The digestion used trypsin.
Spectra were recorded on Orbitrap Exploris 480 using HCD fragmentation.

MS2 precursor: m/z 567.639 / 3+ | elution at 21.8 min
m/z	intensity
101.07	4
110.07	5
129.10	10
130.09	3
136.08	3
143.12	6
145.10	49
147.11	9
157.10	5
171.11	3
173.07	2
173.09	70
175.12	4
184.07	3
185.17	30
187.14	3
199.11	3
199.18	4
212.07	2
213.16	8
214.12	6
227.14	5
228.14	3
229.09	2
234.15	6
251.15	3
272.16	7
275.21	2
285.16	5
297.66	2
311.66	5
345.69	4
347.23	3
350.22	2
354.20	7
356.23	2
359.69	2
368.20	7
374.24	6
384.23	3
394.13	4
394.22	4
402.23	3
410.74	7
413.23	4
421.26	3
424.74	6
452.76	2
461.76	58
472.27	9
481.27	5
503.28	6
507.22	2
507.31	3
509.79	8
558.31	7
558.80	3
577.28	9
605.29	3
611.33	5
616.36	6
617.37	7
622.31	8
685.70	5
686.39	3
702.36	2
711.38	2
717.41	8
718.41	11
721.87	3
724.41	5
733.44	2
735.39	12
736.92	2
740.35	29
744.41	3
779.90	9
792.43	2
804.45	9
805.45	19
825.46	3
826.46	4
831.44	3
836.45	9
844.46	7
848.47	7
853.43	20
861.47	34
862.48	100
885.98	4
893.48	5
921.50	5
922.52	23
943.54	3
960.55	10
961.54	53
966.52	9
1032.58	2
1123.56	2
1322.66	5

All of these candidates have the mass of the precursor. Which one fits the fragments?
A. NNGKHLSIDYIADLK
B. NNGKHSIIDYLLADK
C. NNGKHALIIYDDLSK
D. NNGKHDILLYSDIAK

Choice C, NNGKHALIIYDDLSK. Matched b and y ion counts: 3 for A, 3 for B, 17 for C and 6 for D.

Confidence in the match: 0.99
Marked peaks:
immonium H	110.07
y1-H2O	129.10
y1-NH3	130.09
immonium Y	136.08
y1	147.11
b2-NH3	212.07
b2	229.09
y2	234.15
b6^2	311.66
y3	347.23
b7-NH3^2	359.69
b7^2	368.20
YDD internal	394.13
GKHA internal	394.22
b8^2	424.74
b9-H2O^2	472.27
b9^2	481.27
y5	577.28
b6-NH3	605.29
b11-H2O^2	611.33
b6	622.31
b7	735.39
y13^2	736.92
y6	740.35
b8-NH3	831.44
b8	848.47
y7	853.43
b9-H2O	943.54
b9	961.54
y8	966.52
Probable second peptide in the scan: TAVGSTLENLK, 2+, precursor 566.82. Ions: b2 173.09, b3 272.16, y3 374.24, y4 503.28, y6 717.41, y7 804.45, y8 861.47